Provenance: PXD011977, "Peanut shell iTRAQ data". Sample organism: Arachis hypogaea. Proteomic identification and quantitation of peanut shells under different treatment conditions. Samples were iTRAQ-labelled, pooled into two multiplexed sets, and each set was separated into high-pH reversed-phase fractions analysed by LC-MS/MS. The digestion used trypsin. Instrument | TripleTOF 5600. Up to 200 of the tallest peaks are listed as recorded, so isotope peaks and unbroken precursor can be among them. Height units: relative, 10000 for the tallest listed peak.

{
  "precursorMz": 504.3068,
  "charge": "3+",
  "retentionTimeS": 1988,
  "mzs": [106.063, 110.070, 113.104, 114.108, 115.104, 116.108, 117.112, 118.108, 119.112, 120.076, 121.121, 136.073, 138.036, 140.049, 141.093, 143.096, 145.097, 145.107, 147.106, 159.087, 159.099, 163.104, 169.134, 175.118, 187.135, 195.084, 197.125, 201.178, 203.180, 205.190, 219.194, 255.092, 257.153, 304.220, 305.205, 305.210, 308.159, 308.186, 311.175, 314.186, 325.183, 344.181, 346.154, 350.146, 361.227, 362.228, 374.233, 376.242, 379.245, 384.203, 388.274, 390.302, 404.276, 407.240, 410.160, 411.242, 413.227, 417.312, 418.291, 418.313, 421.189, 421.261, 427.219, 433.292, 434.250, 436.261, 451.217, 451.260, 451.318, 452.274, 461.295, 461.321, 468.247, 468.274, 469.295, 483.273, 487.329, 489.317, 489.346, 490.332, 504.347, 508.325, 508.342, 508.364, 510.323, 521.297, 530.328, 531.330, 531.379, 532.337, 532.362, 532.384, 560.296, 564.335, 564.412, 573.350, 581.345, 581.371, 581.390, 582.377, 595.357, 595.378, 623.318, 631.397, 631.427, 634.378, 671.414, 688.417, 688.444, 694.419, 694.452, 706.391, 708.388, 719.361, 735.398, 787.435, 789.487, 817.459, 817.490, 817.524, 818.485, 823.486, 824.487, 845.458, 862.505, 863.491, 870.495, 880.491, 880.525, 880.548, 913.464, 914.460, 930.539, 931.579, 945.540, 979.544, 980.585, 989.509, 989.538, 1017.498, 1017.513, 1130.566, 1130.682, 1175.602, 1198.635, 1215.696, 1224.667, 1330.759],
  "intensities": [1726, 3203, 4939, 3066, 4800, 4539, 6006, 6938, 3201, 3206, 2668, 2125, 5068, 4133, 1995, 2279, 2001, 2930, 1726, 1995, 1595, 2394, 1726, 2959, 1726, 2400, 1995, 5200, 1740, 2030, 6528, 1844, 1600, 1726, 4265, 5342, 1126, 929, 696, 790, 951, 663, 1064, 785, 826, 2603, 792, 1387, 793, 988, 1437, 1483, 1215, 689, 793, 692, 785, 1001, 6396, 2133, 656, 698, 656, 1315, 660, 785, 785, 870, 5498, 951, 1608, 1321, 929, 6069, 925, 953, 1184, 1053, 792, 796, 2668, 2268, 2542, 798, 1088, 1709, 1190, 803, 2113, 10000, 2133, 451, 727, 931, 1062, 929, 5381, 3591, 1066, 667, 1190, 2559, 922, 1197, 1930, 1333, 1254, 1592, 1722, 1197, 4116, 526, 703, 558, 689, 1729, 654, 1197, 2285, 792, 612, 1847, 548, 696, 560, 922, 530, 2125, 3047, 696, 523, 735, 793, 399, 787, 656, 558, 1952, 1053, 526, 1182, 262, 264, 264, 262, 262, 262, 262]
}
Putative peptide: [iTRAQ8plex]-INVGELLGHVR
Confidence in the match: 0.99
Mods: an iTRAQ 8-plex tag on the N-terminus; Elemental formula: C60[13C]7H115N20[15N]O18; Mass error: +3.4 ppm; Matched intensity: 35%; Bonds covered: 9 of 10; Observed mass: 1509.899 Da; Stretches of unproven order: H9-V10
Identified fragments:
175.118,y1
411.242,y3
468.274,y4
581.345,y5
694.419,y6
823.486,y7
880.491,y8
979.544,y9
418.291,b1
532.337,b2
631.397,b3
688.417,b4
817.459,b5
930.539,b6
257.153,y2-NH3
564.335,y5-NH3
671.414,b4-NH3
390.302,a1
110.070,imm H
305.210,whole tag
113.104,reporter
114.108,reporter
115.104,reporter
116.108,reporter
117.112,reporter
118.108,reporter
119.112,reporter
121.121,reporter
824.487,y7 isotope